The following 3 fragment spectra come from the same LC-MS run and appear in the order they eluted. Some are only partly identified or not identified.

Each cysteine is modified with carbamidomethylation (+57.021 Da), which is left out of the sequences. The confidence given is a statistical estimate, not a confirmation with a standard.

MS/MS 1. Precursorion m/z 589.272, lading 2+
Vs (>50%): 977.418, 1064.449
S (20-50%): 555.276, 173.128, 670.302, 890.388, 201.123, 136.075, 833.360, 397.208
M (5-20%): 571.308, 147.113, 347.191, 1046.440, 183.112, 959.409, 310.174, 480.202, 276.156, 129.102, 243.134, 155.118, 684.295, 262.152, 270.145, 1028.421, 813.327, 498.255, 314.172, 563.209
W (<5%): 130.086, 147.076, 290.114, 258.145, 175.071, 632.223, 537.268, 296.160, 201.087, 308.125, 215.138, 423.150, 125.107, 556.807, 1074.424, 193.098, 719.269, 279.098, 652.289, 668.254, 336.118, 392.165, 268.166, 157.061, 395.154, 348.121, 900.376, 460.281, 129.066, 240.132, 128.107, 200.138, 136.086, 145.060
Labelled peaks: nothing assigned
Hits: unidentified
Observed mass: 1176.529 Da

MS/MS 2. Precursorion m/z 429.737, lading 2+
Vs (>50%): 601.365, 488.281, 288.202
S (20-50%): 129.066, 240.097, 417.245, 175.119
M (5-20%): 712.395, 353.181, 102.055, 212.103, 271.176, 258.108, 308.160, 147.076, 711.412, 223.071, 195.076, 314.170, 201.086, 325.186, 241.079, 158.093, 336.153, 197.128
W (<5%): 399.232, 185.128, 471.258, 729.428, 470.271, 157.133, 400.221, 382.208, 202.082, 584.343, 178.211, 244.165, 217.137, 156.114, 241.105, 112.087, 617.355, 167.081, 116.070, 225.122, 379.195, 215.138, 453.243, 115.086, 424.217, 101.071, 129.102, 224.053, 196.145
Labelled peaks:
175.119 → y1 +R
288.202 → y2 +L
417.245 → y3 +E
488.281 → y4 +A
601.365 → y5 +L
729.428 → y6 +Q
258.108 → b2 +EQ
158.093 → y1-NH3
271.176 → y2-NH3
399.232 → y3-H2O
400.221 → y3-NH3
470.271 → y4-H2O
471.258 → y4-NH3
584.343 → y5-NH3
711.412 → y6-H2O
712.395 → y6-NH3
240.097 → b2-H2O
241.079 → b2-NH3
353.181 → b3-H2O
424.217 → b4-H2O
102.055 → a1
157.133 → int. LA-CO
185.128 → int. LA
201.086 → int. AE
314.170 → int. LAE
101.071 → imm. Q
112.087 → imm. R-NH3
Hits:
1) EQLAELR [0.98]
Elemental formula: C36H63N11O13
Calculated monoisotopic mass: 857.4607 Da
Share of listed intensity explained: 79%
Observed mass: 857.459 Da

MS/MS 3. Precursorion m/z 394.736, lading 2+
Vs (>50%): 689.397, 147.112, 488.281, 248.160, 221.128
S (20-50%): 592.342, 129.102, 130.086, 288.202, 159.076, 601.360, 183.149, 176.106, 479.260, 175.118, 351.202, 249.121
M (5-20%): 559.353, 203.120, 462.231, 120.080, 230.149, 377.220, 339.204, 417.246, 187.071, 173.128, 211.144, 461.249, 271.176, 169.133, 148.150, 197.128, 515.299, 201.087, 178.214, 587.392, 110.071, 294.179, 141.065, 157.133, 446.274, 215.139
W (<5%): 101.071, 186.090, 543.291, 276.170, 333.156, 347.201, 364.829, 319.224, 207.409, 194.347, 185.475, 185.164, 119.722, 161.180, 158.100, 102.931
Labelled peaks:
147.112 → y1 +K
294.179 → y2 +F
351.202 → y3 +G
479.260 → y4 +Q
592.342 → y5 +L
689.397 → y6 +P
197.128 → b2 +VP
129.102 → y1-H2O
130.086 → y1-NH3
276.170 → y2-H2O
461.249 → y4-H2O
462.231 → y4-NH3
169.133 → a2
333.156 → int. QGF
339.204 → int. PLQ
543.291 → int. PLQGF
101.071 → imm. Q
120.080 → imm. F
Hits:
1) VPLQGFK [0.98]
Elemental formula: C38H61N9O9
Calculated monoisotopic mass: 787.4592 Da
Share of listed intensity explained: 43%
Observed mass: 787.457 Da

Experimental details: Digestion of the proteins employed trypsin. The peptides were measured on Orbitrap Fusion Lumos.